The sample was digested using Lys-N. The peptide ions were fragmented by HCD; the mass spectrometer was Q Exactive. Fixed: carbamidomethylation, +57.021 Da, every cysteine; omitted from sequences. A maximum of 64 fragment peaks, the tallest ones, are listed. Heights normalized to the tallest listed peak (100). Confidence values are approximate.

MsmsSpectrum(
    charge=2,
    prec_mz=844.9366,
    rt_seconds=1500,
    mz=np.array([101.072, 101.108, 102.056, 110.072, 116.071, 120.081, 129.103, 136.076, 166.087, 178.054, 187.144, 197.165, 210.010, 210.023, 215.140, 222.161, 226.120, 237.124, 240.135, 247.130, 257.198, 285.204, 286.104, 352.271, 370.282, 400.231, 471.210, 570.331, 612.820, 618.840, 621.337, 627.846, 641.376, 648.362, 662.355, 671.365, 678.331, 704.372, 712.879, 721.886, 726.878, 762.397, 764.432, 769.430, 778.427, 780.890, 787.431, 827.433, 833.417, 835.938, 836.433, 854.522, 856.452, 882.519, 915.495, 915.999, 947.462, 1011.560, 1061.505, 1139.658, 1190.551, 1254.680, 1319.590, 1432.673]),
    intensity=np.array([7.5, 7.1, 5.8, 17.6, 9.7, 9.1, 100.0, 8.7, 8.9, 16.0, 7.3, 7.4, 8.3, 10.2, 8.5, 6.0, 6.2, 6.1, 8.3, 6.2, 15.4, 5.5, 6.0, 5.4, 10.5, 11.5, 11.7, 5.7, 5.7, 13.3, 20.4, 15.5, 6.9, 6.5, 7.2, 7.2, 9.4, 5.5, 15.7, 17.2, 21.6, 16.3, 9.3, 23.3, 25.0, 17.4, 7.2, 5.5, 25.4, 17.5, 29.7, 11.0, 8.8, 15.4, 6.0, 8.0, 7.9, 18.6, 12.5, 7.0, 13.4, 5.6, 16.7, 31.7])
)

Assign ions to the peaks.
101.108 is a1, 102.056 is Imm-E, 120.081 is Imm-F, 166.087 is y1, 237.124 is y2, 257.198 is b2, 352.271 is b3-H2O, 370.282 is b3, 612.820 is b10²⁺, 621.337 is y5, 662.355 is b11²⁺, 726.878 is b12²⁺, 762.397 is b13²⁺, 780.890 is y13²⁺, 833.417 is y7, 835.938 is precursor-H2O²⁺, 836.433 is precursor-H2O²⁺ isotope, 856.452 is b7, 947.462 is y8, 1061.505 is y9, 1190.551 is y10, 1319.590 is y11, 1432.673 is y12

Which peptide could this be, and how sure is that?
KKLEENNPDRVEAF, 99%

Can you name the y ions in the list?
y1, y2, y5, y7, y8, y9, y10, y11, y12 and y13.

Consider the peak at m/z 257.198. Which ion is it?
It is b2 at m/z 257.198: the first 2 residues (KK), charge 1+.